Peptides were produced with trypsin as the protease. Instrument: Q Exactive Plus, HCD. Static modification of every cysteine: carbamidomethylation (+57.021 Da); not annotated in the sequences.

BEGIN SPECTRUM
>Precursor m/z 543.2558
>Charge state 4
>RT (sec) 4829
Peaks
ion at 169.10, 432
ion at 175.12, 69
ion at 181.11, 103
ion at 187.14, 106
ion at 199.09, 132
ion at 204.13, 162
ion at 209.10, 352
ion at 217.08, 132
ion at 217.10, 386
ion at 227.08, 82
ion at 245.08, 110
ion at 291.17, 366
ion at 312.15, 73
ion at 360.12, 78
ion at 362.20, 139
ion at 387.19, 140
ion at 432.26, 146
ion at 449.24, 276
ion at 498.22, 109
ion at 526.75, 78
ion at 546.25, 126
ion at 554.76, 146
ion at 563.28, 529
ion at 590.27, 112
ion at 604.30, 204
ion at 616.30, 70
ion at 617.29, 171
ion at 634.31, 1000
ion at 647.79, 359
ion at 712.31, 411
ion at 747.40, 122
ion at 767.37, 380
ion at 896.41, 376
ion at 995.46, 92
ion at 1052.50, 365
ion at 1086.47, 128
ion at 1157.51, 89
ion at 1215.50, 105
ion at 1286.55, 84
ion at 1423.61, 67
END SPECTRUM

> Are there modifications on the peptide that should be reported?
Negative.

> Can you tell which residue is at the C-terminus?
Lysine, symbol K.

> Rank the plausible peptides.
HAEQERDELADEIANSASGK [99%]

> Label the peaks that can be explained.
* 181.11 = a2+
* 204.13 = y2+
* 209.10 = b2+
* 217.08 = int(DE-CO)
* 245.08 = int(DE)
* 291.17 = y3+
* 362.20 = y4+
* 449.24 = y5+
* 498.22 = b8++
* 546.25 = y6-NH3+
* 554.76 = b9++
* 563.28 = y6+
* 590.27 = b10++
* 616.30 = y7-H2O+
* 617.29 = y7-NH3+
* 634.31 = y7+
* 647.79 = b11++
* 712.31 = b12++
* 747.40 = y8+
* 1423.61 = b12+

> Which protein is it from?
Myosin-10 (Myh10, Q61879), residues 1705 to 1724.